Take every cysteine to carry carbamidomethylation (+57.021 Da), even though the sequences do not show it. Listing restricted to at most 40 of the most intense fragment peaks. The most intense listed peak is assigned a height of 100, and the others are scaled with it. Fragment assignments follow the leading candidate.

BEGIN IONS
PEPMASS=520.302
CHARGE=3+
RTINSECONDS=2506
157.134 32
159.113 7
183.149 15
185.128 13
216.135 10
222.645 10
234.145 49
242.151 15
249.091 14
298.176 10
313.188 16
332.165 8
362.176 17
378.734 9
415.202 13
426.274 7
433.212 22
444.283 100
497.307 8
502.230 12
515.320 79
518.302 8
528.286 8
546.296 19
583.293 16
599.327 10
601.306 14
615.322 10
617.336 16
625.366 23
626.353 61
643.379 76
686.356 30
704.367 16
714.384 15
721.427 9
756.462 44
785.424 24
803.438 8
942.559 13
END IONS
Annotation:
mz,ion
234.145,y2 +SK
444.283,y4 +PI
222.645,y4²⁺
515.320,y5 +A
643.379,y6 +Q
756.462,y7 +L
378.734,y7²⁺
942.559,y9 +SV
185.128,b2 +AL
433.212,b4 +TM(ox)
546.296,b5 +L
617.336,b6 +A
704.367,b7 +S
803.438,b8 +V
216.135,y2-H2O
426.274,y4-H2O
497.307,y5-H2O
625.366,y6-H2O
626.353,y6-NH3
313.188,y6-H2O²⁺
415.202,b4-H2O
528.286,b5-H2O
599.327,b6-H2O
686.356,b7-H2O
785.424,b8-H2O
157.134,a2
518.302,a5
242.151,int(LQ)
249.091,int(TM(ox))
298.176,int(PIS)
332.165,int(M(ox)LA)
362.176,int(LTM(ox))
Assignment: ALTM(ox)LASVLQAPISK (0.99)
Modifications: oxidation on M4
Formula: C69H123N17O21S
Monoisotopic mass: 1557.8800 Da
Bonds covered: 10 of 14
Observed mass: 1557.884 Da

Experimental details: The study profiles lysine acetylation across the proteome of the Acinetobacter baumannii phage vB_AbaM_DLP3. It compares purified phage particles with phage-infected host cells sampled 15 minutes after infection, and tests several protein solubilisation methods (urea, RapiGest, deoxycholate) to improve coverage. Protein cleavage by trypsin. Instrument: Q Exactive HF, HCD.